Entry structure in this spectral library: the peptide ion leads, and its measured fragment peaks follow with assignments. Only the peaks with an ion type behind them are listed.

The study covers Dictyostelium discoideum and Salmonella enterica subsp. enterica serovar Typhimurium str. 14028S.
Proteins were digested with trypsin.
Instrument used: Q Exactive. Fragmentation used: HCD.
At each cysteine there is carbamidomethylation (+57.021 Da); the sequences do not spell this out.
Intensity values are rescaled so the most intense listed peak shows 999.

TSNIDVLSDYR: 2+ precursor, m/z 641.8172
338.181 / 999 y2,
867.416 / 966 y7,
653.321 / 445 y5,
752.388 / 416 y6,
303.128 / 344 b3,
136.075 / 329 Y immonium,
200.138 / 290 internal NI-CO,
980.505 / 269 y8,
540.238 / 248 y4,
175.119 / 194 y1,
161.091 / 188 a2,
189.086 / 184 b2,
1094.540 / 155 y9,
202.081 / 120 internal SN,
285.118 / 110 b3-H2O,
228.133 / 92 internal NI,
343.160 / 91 internal NID,
171.077 / 63 b2-H2O,
388.218 / 47 a4,
201.123 / 45 internal LS,
275.133 / 41 a3,
321.154 / 39 y2-NH3,
416.211 / 36 b4,
430.190 / 35 internal SNID,
453.205 / 32 y3,
315.165 / 32 internal SNI,
514.212 / 31 b5-NH3,
158.092 / 31 y1-NH3
Reliability: 99%

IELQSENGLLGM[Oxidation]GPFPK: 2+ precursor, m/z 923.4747
243.133 / 999 b2,
749.363 / 535 y7,
244.164 / 433 y2,
1362.672 / 402 y13,
862.444 / 365 y8,
1032.542 / 336 y10,
215.138 / 329 a2,
242.149 / 299 internal LQ,
545.305 / 267 y5,
1146.592 / 264 y11,
356.215 / 199 b3,
685.360 / 175 y7-CH4SO,
798.443 / 169 y8-CH4SO,
147.112 / 164 y1,
129.102 / 163 y1-H2O,
736.855 / 128 y14-H2O^2,
101.071 / 117 Q immonium,
225.123 / 110 b2-H2O,
120.081 / 107 F immonium,
1275.617 / 105 y12,
371.192 / 104 internal ELQ,
488.283 / 65 y4,
1211.637 / 64 y12-CH4SO,
692.336 / 62 y6,
216.097 / 62 internal QS,
353.181 / 58 internal ELQ-H2O,
226.154 / 46 y2-H2O,
1490.722 / 45 y14,
871.399 / 42 b8,
217.082 / 42 internal SE
Reliability: 99%

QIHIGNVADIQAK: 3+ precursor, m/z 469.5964
645.352 / 999 y6,
574.317 / 986 y5,
646.334 / 603 b6-NH3,
663.354 / 549 b6,
459.291 / 448 y4,
218.149 / 369 y2,
362.180 / 363 b3-NH3,
329.179 / 301 y3-NH3,
201.123 / 267 y2-NH3,
346.207 / 264 y3,
361.197 / 256 b3-H2O,
357.175 / 248 internal DIQ,
379.207 / 238 b3,
328.197 / 233 y3-H2O,
129.102 / 205 y1-H2O,
745.398 / 195 b7-NH3,
110.071 / 190 H immonium,
475.265 / 188 b4-NH3,
147.112 / 184 y1,
101.071 / 153 a1,
229.117 / 150 internal DI,
428.212 / 147 internal ADIQ,
532.287 / 145 b5-NH3,
242.149 / 141 b2,
762.422 / 141 b7,
323.671 / 130 b6-NH3^2,
422.213 / 128 internal HIGN,
251.149 / 126 internal IH,
744.416 / 106 y7,
130.086 / 103 y1-NH3,
266.154 / 86 b5-H2O^2,
332.181 / 86 b6^2,
549.314 / 83 b5,
200.102 / 81 internal QA,
635.360 / 78 a6,
492.293 / 76 b4,
224.138 / 74 b2-H2O,
300.154 / 74 internal ADI,
373.203 / 72 b7-NH3^2,
200.138 / 68 y2-H2O,
474.280 / 67 b4-H2O,
223.155 / 64 internal IH-CO
Reliability: 99%

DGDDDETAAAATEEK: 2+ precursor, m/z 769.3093
891.439 / 999 y9,
790.390 / 851 y8,
719.355 / 789 y7,
648.318 / 599 y6,
577.281 / 539 y5,
288.081 / 512 b3,
506.244 / 458 y4,
403.108 / 340 b4,
173.056 / 334 b2,
1020.483 / 313 y10,
1135.504 / 309 y11,
276.154 / 307 y2,
500.125 / 188 b5-H2O,
518.134 / 173 b5,
387.185 / 170 y3-H2O,
385.096 / 165 b4-H2O,
258.143 / 164 y2-H2O,
629.165 / 155 b6-H2O,
147.112 / 150 y1,
145.061 / 129 a2,
231.060 / 128 internal DD,
405.195 / 127 y3,
245.077 / 120 internal DE,
647.180 / 113 b6,
270.070 / 111 b3-H2O,
129.102 / 107 y1-H2O,
730.211 / 101 b7-H2O,
346.086 / 64 internal DDD,
873.419 / 52 y9-H2O,
231.097 / 47 internal ET,
346.124 / 45 internal DET,
559.273 / 45 y5-H2O,
102.055 / 42 E immonium,
748.230 / 40 b7,
1117.495 / 37 y11-H2O,
130.086 / 36 y1-NH3,
315.164 / 34 internal TAAA
Reliability: 99%